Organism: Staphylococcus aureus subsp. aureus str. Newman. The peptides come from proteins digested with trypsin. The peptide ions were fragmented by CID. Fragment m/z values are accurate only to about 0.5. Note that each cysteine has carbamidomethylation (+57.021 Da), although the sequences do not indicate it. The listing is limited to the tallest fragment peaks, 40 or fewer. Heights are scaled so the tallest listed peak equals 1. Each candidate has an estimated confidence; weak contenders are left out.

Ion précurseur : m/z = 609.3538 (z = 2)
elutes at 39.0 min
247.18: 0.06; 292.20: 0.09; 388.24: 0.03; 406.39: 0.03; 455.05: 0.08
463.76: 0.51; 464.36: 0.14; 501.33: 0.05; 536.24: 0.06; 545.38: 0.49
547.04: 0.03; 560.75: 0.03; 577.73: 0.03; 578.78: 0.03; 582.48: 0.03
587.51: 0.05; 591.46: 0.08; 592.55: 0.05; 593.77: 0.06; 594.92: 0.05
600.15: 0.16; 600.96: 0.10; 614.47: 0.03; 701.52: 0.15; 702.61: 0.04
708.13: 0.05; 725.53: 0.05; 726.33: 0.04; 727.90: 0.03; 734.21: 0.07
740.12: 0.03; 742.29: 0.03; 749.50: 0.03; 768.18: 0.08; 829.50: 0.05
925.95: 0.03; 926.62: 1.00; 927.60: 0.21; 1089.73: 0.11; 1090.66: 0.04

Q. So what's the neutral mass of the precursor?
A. It comes to 1216.693 Da, via (m/z − 1.00728) × 2.

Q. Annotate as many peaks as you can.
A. {"388.24": "y3", "501.33": "y4", "614.47": "y5", "701.52": "y6", "829.50": "y7", "926.62": "y8", "463.76": "y8++", "1089.73": "y9", "545.38": "y9++", "292.20": "b2", "455.05": "y8-H2O++", "600.15": "precursor-H2O++", "702.61": "y6 isotope", "927.60": "y8 isotope", "1090.66": "y9 isotope"}

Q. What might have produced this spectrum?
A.
#1 KYPQSLINVR: high

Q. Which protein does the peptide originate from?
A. Phosphoglucosamine mutase (glmM, A6QJ02), residues 370 to 379.